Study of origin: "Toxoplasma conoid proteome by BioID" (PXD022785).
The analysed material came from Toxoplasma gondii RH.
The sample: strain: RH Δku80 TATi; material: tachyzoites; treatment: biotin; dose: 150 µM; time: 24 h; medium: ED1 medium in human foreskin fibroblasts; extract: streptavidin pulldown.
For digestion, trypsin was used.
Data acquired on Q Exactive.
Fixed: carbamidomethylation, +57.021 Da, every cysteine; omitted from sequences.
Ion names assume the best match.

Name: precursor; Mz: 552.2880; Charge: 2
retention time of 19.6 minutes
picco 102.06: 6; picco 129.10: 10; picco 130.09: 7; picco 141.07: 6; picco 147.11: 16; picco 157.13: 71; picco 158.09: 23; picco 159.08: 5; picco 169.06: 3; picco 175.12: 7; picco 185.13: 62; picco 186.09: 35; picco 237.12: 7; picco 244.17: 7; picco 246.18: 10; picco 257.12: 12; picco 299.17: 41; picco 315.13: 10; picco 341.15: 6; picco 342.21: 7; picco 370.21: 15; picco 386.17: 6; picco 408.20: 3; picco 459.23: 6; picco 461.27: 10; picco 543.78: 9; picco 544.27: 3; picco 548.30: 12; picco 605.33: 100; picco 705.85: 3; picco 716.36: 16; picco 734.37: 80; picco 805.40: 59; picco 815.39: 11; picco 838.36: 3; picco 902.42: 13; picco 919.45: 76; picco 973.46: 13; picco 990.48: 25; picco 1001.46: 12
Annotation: imm(E) = 102.06 | y1-H2O = 129.10 | y1-NH3 = 130.09 | y1 = 147.11 | a2 = 157.13 | int AN-CO = 158.09 | b2 = 185.13 | int AN = 186.09 | y2 = 246.18 | int ANA = 257.12 | b3 = 299.17 | int NAE = 315.13 | a4 = 342.21 | b4 = 370.21 | int ANAE = 386.17 | y4 = 461.27 | parent-NH3 2+ = 543.78 | y5 = 548.30 | y6 = 605.33 | y7-H2O = 716.36 | y7 = 734.37 | y8 = 805.40 | y9-NH3 = 902.42 | y9 = 919.45 | y10-NH3 = 973.46 | y10 = 990.48
Candidate peptides:
- LANAEGSSQVK - 99%
Elemental formula: C45H78N14O18
Calculated mass: 1102.5619 Da
Intensity explained: 90%
Backbone bonds with an ion: 9 of 10
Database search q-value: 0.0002
Taxon: Toxoplasma gondii
Observed mass: 1102.561 Da
Residues whose order the peaks leave open: S8-Q9